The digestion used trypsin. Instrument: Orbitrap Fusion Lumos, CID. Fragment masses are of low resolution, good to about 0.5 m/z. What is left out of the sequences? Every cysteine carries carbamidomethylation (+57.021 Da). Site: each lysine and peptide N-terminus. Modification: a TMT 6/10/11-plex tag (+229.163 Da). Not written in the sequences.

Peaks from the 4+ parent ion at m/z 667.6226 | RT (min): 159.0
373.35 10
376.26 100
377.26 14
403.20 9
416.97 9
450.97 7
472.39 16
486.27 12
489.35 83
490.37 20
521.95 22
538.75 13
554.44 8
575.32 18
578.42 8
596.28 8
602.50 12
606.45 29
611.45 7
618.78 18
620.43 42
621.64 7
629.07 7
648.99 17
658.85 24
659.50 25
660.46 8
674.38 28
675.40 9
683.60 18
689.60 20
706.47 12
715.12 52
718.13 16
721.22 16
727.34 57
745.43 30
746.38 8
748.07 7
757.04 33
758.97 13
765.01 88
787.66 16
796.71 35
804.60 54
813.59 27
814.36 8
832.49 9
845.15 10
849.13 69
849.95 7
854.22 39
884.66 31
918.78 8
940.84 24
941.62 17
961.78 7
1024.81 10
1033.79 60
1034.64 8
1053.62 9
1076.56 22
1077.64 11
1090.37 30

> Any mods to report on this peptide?
No reportable modification.

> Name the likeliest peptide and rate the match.
  MTLVASEDYGDTLAAIQGLLK 0.99

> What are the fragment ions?
mz,ion
376.26,y1
489.35,y2
602.50,y3
659.50,y4
450.97,y6^2+
486.27,y7^2+
521.95,y8^2+
578.42,y9^2+
629.07,y10^2+
715.12,y12^2+
796.71,y13^2+
854.22,y14^2+
918.78,y15^2+
575.32,b3
674.38,b4
745.43,b5
832.49,b6
1076.56,b8
648.99,b10^2+
757.04,b12^2+
813.59,b13^2+
849.13,b14^2+
884.66,b15^2+
1033.79,b18^2+
1090.37,b19^2+
845.15,y14-H2O^2+
748.07,b12-H2O^2+
804.60,b13-H2O^2+
787.66,y5 or y13-H2O^2+
377.26,y1 M+1
490.37,y2 M+1
660.46,y4 M+1
675.40,b4 M+1
746.38,b5 M+1
1077.64,b8 M+1

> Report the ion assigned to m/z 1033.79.
m/z 1033.79 is labelled b18^2+, which refers to the first 18 residues (MTLVASEDYGDTLAAIQG), charge 2+.

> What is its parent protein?
Spectrin alpha chain, non-erythrocytic 1 (SPTAN1, Q13813), residues 1890 to 1910.

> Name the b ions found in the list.
b3, b4, b5, b6, b8, b10, b12, b13, b14, b15, b18 and b19.

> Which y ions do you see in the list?
y1, y2, y3, y4, y6, y7, y8, y9, y10, y12, y13, y14 and y15.